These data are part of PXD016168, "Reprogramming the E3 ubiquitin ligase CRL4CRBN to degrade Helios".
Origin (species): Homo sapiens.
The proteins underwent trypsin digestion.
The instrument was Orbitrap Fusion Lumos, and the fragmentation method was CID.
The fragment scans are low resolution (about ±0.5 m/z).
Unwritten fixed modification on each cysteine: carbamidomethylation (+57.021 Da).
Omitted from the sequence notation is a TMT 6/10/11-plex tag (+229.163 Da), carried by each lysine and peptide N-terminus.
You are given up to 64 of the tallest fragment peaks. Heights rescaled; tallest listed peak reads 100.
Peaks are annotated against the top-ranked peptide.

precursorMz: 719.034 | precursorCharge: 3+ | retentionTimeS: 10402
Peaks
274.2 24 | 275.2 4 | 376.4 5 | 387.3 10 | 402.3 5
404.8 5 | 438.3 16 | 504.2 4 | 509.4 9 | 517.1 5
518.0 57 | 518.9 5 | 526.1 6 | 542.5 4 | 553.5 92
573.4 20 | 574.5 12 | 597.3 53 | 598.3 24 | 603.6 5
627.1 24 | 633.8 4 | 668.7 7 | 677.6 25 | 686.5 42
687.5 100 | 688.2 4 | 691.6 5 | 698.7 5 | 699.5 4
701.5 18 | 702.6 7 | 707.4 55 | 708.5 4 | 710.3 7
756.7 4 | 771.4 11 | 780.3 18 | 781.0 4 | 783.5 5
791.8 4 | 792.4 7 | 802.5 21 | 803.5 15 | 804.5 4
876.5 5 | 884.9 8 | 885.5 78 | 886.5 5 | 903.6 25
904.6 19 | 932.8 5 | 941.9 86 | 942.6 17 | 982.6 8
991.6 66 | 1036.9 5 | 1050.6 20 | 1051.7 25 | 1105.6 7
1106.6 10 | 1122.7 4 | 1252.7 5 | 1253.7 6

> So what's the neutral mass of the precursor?
With 1.00728 as the proton mass, (m/z − 1.00728) × 3 = 2154.080 Da.

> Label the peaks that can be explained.
y2 (274.2), y3 (387.3), b7 2+ (518.0), y8 2+ (526.1), b8 2+ (553.5), y4 (573.4), b3 (597.3), b3 iso1 (598.3), b9 2+ (627.1), b10 2+ (677.6), y5 (701.5), y5 iso1 (702.6), y13 2+ (780.3), y6 (802.5), b13 2+ (884.9), y7 (903.6), b14 2+ (941.9), y8 (1050.6), b8 (1105.6), b9 (1252.7)

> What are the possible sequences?
#1 YGM(ox)PPQDAFTTQWLVR	99%

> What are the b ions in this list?
b3, b7, b8, b9, b10, b13 and b14.

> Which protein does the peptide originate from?
Chromodomain-helicase-DNA-binding protein 4 (CHD4, Q14839), residues 1431 to 1446.

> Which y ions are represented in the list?
y2, y3, y4, y5, y6, y7, y8 and y13.